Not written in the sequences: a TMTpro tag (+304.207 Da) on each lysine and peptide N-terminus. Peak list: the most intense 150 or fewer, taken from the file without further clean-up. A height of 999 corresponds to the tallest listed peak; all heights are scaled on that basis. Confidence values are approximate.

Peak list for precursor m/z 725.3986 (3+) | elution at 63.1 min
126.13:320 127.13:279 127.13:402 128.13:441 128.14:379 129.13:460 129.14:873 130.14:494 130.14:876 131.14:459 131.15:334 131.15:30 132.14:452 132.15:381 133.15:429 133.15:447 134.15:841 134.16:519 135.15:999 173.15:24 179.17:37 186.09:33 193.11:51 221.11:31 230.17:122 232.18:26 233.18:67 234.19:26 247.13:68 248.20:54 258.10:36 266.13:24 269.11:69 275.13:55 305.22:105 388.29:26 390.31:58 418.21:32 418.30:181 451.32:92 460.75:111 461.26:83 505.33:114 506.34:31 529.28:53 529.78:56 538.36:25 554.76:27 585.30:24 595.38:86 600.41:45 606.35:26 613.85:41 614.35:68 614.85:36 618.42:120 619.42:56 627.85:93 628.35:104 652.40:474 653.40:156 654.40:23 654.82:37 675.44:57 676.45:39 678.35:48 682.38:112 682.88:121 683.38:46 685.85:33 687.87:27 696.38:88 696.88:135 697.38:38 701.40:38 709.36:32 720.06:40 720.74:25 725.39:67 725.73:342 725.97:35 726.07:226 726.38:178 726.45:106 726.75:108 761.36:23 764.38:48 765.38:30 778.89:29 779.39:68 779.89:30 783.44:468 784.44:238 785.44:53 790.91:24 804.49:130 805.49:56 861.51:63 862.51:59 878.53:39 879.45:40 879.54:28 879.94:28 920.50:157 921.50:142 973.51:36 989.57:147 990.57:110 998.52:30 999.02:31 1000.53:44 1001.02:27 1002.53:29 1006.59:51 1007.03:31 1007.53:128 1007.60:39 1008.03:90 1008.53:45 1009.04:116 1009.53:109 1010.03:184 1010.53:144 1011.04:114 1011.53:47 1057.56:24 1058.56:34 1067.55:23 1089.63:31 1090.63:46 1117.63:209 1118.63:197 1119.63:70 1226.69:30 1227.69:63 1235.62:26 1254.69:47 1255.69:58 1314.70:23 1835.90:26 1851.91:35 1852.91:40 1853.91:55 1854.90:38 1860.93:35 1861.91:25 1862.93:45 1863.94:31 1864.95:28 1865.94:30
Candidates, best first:
1. LSIGEGQQHHMGGSK, probability 0.99
Chemical formula: C80[13C]14H154N24[15N]4O28S
Mass error: +8.3 ppm
Share of listed intensity explained: 76%
Bonds covered: 14 of 14
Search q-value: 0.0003
Organism: Mus musculus
Stretches of unproven order: none
Annotated peaks: 126.13 reporter, 127.13 reporter, 127.13 reporter, 128.13 reporter, 128.14 reporter, 129.13 reporter, 129.14 reporter, 130.14 reporter, 130.14 reporter, 131.14 reporter, 131.15 reporter, 131.15 reporter, 132.14 reporter, 132.15 reporter, 133.15 reporter, 133.15 reporter, 134.15 reporter, 134.16 reporter, 135.15 reporter, 186.09 internal GQ, 247.13 internal HH-CO, 266.13 internal QH, 269.11 internal HM, 275.13 internal HH, 305.22 intact tag, 390.31 a1, 418.30 b1, 451.32 y1, 460.75 y6++, 461.26 y6++ isotope, 505.33 b2, 506.34 b2 isotope, 529.28 y7++, 529.78 y7++ isotope, 538.36 y2, 595.38 y3, 600.41 b3-H2O, 618.42 b3, 619.42 b3 isotope, 627.85 b9++, 628.35 b9++ isotope, 652.40 y4, 653.40 y4 isotope, 654.40 y4 2nd isotope, 675.44 b4, 676.45 b4 isotope, 685.85 y10++, 687.87 b10-NH3++, 696.38 b10++, 696.88 b10++ isotope, 697.38 b10++ 2nd isotope, 778.89 y12++, 783.44 y5, 784.44 y5 isotope, 785.44 y5 2nd isotope, 804.49 b5, 805.49 b5 isotope, 861.51 b6, 862.51 b6 isotope, 920.50 y6, 921.50 y6 isotope, 989.57 b7, 990.57 b7 isotope, 1057.56 y7, 1089.63 a8, 1117.63 b8, 1118.63 b8 isotope, 1119.63 b8 2nd isotope, 1226.69 a9, 1254.69 b9, 1255.69 b9 isotope

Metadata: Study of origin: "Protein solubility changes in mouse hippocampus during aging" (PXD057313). The biological source of the sample is Mus musculus. Proteolysis was carried out with trypsin. Fragmentation by HCD; spectra measured on Orbitrap Exploris 480.